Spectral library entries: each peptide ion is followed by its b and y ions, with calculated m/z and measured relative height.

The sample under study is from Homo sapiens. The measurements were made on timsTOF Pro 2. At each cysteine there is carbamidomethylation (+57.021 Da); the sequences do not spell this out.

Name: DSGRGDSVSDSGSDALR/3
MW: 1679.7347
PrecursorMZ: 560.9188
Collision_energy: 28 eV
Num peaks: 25
260.0877 32 b3
309.6639 46 y6++
353.1799 32 y7++
359.2401 17 y3
387.6725 37 b8++
410.6934 46 y8++
416.1888 8 b4
431.1885 37 b9++
454.2094 33 y9++
473.2103 19 b5
474.2671 39 y4
488.7020 30 b10++
532.2180 41 b11++
560.7287 53 b12++
561.2991 26 y5
588.2372 9 b6
618.3206 55 y6
675.2693 81 b7
705.3526 32 y7
739.8452 17 y15++
774.3376 100 b8
820.3795 41 y8
861.3697 34 b9
907.4116 30 y9
976.3967 25 b10

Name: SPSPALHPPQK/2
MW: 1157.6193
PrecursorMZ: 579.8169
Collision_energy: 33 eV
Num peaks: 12
272.1241 25 b3
369.1768 12 b4
372.2242 32 y3
469.2769 100 y4
553.2980 18 b6
606.3358 29 y5
690.3569 20 b7
719.4199 4 y6
787.4097 16 b8
790.4570 4 y7
887.5098 24 y8
974.5418 14 y9

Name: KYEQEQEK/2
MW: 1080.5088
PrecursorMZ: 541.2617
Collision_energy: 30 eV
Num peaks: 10
276.1554 26 y2
404.2140 68 y3
421.2082 47 b3
533.2566 51 y4
549.2667 100 b4
661.3151 53 y5
678.3093 92 b5
790.3577 96 y6
935.4105 87 b7
953.4211 89 y7

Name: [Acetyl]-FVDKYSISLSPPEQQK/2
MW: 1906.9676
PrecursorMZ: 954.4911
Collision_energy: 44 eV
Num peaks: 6
695.3399 96 b5
726.3781 21 y6
813.4101 94 y7
982.4880 55 b8
1095.5721 47 b9
1182.6041 100 b10

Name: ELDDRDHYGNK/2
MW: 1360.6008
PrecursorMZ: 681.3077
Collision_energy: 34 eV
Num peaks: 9
318.1772 72 y3
481.2405 47 y4
618.2994 32 y5
629.2889 71 b5
744.3159 49 b6
881.3748 100 b7
1004.4544 13 y8
1044.4381 13 b8
1101.4596 27 b9

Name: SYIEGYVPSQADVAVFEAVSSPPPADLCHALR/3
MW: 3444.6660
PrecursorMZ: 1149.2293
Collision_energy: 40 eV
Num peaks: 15
251.1026 30 b2
364.1867 7 b3
493.2293 34 b4
550.2507 40 b5
575.2953 26 y10++
623.8217 48 y11++
713.3141 100 b6
760.3879 25 y14++
769.4138 19 y6
812.3825 89 b7
1149.5834 54 y10
1246.6361 9 y11
1317.6527 45 y25++
1367.1869 17 y26++
1541.7506 34 y29++

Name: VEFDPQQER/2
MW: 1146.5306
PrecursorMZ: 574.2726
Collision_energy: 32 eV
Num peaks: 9
229.1183 9 b2
304.1616 10 y2
376.1867 3 b3
432.2201 16 y3
560.2787 22 y4
657.3315 100 y5
772.3584 18 y6
919.4268 45 y7
1048.4694 13 y8

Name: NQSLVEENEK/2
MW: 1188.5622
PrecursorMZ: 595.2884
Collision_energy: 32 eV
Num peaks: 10
243.1088 90 b2
330.1408 97 b3
390.1983 75 y3
443.2249 59 b4
519.2409 41 y4
648.2835 100 y5
671.3359 34 b6
747.3519 85 y6
860.4360 43 y7
947.4680 75 y8